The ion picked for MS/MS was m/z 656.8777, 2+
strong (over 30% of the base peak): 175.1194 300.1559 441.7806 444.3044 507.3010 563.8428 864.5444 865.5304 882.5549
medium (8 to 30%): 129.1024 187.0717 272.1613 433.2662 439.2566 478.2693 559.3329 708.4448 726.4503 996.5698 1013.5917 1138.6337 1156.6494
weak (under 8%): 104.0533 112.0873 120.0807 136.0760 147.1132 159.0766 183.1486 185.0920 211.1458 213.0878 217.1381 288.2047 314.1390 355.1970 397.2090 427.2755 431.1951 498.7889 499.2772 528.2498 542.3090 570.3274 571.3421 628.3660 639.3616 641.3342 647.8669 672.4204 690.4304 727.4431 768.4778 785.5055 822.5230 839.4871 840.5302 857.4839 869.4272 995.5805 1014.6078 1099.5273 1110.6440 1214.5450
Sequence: GEIMPIIDLRR - confident, 98%
Modified residues: none
Chemical formula: C57H101N17O16S
Explained intensity: 83%
Bond coverage: 9 of 10
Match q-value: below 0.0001
Protein match: Chemotaxis protein CheW (cheW, Q6LYR3)
Residues: 51-61
Organism: Methanococcus maripaludis
Observed mass: 1311.741 Da
Marked peaks: [(104.0533, "imm. M"), (112.0873, "imm. R-17"), (159.0766, "a2"), (175.1194, "y1"), (183.1486, "int. PI-28"), (187.0717, "b2"), (211.1458, "int. PI"), (272.1613, "a3"), (300.1559, "b3"), (427.2755, "y3-17"), (431.1951, "b4"), (433.2662, "y7-17^2"), (439.2566, "int. PIID"), (441.7806, "y7^2"), (444.3044, "y3"), (498.7889, "y8-17^2"), (507.3010, "y8^2"), (528.2498, "b5"), (542.3090, "y4-17"), (559.3329, "y4"), (563.8428, "y9^2"), (628.3660, "y10^2"), (641.3342, "b6"), (647.8669, "p-18^2"), (672.4204, "y5"), (708.4448, "int. PIIDLR"), (768.4778, "y6-17"), (785.5055, "y6"), (864.5444, "y7-18"), (865.5304, "y7-17"), (882.5549, "y7"), (995.5805, "y8-18"), (996.5698, "y8-17"), (1013.5917, "y8"), (1110.6440, "a10"), (1138.6337, "b10")]

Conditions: The study's record names Nitratidesulfovibrio vulgaris str. Hildenborough and Methanococcus maripaludis S2. Recorded for this sample: treatment: monoculture; material: whole cells; medium: CCMA medium, anaerobic, 37 °C; time: stationary phase. Protein cleavage by trypsin. Peptides were fragmented with HCD and the spectra were recorded on Orbitrap Exploris 480.